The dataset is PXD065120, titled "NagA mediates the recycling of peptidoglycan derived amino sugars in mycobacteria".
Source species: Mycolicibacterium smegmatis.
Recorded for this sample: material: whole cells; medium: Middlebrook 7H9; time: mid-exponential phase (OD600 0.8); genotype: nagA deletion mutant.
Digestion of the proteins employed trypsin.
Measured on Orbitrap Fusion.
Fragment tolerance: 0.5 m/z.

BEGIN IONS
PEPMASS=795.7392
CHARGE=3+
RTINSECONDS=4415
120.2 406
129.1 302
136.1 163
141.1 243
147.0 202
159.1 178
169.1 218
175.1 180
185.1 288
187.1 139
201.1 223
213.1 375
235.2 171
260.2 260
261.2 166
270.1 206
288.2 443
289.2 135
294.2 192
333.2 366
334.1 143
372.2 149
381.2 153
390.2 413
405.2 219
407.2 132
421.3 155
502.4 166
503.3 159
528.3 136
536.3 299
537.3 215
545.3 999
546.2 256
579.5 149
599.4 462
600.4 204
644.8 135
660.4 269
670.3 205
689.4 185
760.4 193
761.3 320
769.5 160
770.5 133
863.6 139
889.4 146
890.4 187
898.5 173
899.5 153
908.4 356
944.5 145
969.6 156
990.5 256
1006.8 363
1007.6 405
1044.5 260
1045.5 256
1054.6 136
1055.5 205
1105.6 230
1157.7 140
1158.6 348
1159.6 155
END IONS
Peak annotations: 147.0 (y(1) +K) | 260.2 (y(2) +I) | 689.4 (y(6)) | 760.4 (y(7) +A) | 889.4 (y(8) +E) | 990.5 (y(9) +T) | 1158.6 (y(11) +PA) | 644.8 (y(12)++ +E) | 599.4 (b(5)) | 670.3 (b(6) +A) | 769.5 (b(7) +V) | 898.5 (b(8) +E) | 969.6 (b(9) +A) | 129.1 (y(1)-H2O) | 1044.5 (y(10)-NH3) | 1054.6 (b(20)-H2O++) | 600.4 (b(5) isotope) | 1159.6 (y(11) isotope)
Top candidate: KDLIEAVEAEEPATEAETAQIK, 0.99
Molecular formula: C102H169N25O40 | Mass error: -0.0 ppm | Bonds covered: 13 of 21 | Protein: Uncharacterized protein MSMEG_6518/MSMEI_6344 (MSMEG_6518, A0R6E3) | Residues: 100-121 | Species: Mycolicibacterium smegmatis | Residues whose order the peaks leave open: K1-E5, P12-A13, E17-Q20